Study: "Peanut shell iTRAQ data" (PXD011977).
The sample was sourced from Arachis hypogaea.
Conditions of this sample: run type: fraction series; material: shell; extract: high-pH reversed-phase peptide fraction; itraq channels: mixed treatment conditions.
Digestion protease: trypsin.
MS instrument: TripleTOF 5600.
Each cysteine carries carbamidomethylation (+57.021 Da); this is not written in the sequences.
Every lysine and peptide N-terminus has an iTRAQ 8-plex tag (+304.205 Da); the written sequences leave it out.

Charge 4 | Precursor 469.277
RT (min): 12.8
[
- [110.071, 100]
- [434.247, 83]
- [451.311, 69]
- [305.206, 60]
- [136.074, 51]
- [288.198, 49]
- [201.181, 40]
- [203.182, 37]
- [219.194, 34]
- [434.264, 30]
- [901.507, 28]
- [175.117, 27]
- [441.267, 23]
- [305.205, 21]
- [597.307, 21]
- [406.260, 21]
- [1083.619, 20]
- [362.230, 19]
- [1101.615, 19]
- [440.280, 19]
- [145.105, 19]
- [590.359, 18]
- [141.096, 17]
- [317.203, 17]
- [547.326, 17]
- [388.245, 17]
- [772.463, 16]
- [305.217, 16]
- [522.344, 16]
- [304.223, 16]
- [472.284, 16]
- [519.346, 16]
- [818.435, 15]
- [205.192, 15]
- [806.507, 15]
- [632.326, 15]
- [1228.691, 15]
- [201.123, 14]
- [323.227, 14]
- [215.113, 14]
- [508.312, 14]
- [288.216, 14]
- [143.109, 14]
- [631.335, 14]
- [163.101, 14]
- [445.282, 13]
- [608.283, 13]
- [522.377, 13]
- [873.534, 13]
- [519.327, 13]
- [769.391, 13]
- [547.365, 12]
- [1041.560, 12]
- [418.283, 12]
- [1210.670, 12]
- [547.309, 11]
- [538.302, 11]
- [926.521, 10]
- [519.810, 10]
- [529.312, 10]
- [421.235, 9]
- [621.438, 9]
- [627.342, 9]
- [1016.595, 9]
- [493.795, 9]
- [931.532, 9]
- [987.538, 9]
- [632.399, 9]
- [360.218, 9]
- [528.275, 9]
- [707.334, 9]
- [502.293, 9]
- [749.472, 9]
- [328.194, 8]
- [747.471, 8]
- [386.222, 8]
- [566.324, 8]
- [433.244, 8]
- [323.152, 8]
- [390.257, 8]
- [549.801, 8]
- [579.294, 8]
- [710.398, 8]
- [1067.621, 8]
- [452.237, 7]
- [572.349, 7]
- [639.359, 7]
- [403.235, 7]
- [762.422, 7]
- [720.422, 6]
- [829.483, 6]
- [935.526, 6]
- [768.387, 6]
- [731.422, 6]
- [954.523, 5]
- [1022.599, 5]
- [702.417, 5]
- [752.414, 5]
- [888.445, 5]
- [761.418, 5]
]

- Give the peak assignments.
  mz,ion
451.311,y_1 +K
522.344,y_2 +A
621.438,y_3 +V
749.472,y_4 +Q
806.507,y_5 +G
472.284,y_6^2 +H
1228.691,y_9 +DGI
434.247,b_1 +E
547.326,b_2 +I
761.418,b_4 +VD
818.435,b_5 +G
931.532,b_6 +I
627.342,b_9^2 +HGQ
926.521,y_6-NH3
1210.670,y_9-H2O
529.312,b_2-H2O
406.260,a_1
519.346,a_2
110.071,H immonium
305.206,cleaved tag

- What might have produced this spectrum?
  1) EIVDGIHGQVAK, probability 99%

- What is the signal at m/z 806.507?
  For m/z 806.507, the assignment is y_5: the last 5 residues (GQVAK), charge 1+.

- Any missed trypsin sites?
  Zero.

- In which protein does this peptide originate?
  V-type proton ATPase subunit C (Ahy_B06g084560, A0A444YS81), residues 120 to 131 (not unique: other genes encoding it, 1).